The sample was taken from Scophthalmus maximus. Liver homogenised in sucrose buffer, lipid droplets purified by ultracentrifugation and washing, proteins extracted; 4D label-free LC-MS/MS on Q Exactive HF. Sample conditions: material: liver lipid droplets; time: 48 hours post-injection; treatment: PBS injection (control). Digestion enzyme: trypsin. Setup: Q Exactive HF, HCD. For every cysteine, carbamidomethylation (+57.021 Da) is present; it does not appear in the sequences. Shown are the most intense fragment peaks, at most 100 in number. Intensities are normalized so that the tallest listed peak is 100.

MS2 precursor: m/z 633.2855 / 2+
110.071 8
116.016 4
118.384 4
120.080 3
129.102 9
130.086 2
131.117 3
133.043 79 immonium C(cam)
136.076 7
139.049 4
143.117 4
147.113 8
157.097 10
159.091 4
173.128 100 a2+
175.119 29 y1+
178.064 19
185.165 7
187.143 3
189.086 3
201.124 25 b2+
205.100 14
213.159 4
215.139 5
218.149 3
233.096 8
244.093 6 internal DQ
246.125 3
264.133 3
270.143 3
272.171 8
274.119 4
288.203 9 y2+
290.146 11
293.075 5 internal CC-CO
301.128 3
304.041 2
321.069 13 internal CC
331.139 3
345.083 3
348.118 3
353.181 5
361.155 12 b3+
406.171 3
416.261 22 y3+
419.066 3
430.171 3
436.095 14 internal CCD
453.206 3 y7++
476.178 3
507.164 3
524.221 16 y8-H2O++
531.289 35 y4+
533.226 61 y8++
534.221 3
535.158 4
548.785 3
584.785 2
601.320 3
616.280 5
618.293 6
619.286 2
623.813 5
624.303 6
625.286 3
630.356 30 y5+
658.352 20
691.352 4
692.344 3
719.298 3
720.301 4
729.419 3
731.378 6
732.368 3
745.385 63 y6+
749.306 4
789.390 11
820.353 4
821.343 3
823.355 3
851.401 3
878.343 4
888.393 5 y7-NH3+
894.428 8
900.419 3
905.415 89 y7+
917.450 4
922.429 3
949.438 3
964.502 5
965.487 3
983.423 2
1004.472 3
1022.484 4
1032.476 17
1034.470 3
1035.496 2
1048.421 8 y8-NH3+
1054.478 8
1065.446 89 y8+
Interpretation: SLCCDVDQLR
Certainty: confident
Molecular formula: C49H84N16O19S2; Calculated mass: 1264.5540 Da; Precursor error: +1.9 ppm; Backbone bonds with an ion: 8 of 9; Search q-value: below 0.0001
Likely co-fragmented peptide: TMDQMGSEIPR, charge 2, m/z 632.79; its peaks: 233.096 -> b2+ | 272.171 -> y2+ | 476.178 -> b4+ | 658.352 -> y6+ | 789.390 -> y7+ | 917.450 -> y8+ | 1032.476 -> y9+